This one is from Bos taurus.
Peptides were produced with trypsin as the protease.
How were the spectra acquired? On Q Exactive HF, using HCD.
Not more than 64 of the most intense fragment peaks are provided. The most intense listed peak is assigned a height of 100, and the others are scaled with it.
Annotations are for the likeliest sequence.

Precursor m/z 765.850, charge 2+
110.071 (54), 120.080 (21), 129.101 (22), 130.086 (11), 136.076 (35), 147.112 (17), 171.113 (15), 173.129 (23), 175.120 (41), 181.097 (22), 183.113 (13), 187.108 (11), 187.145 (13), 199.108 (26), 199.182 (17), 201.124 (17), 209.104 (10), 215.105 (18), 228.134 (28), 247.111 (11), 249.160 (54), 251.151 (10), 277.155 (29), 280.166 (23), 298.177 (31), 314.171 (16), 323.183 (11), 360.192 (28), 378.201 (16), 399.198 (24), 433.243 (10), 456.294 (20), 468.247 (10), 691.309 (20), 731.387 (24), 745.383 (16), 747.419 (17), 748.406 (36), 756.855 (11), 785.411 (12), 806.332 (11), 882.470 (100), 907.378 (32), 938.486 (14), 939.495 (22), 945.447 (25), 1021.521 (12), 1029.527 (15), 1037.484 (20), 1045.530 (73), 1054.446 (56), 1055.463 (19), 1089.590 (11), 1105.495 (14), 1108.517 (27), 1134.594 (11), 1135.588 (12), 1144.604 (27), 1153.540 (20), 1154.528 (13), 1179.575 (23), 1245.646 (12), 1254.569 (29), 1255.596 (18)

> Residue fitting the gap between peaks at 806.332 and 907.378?
Observed 101.046, residue mass 101.048, matched to threonine (T).

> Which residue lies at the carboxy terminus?
Lysine, symbol K.

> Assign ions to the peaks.
* 147.11 = y1
* 399.20 = y3
* 691.31 = y5
* 806.33 = y6
* 907.38 = y7
* 1054.45 = y8
* 1254.57 = y10
* 277.16 = b2
* 378.20 = b3
* 129.10 = y1-H2O
* 130.09 = y1-NH3
* 360.19 = b3-H2O
* 249.16 = a2
* 756.86 = precursor-H2O++
* 110.07 = H immonium
* 120.08 = F immonium
* 136.08 = Y immonium

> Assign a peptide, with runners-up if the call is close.
LYTVFTDYEHDK (90%)

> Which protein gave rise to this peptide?
Polyribonucleotide nucleotidyltransferase 1, mitochondrial (PNPT1, A0AAA9T7E7), residues 282 to 293.

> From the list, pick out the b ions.
b2 and b3.

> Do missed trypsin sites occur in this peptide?
Zero missed sites.

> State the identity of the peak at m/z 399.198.
m/z 399.198 represents y3, namely the last 3 residues (HDK), charge 1+.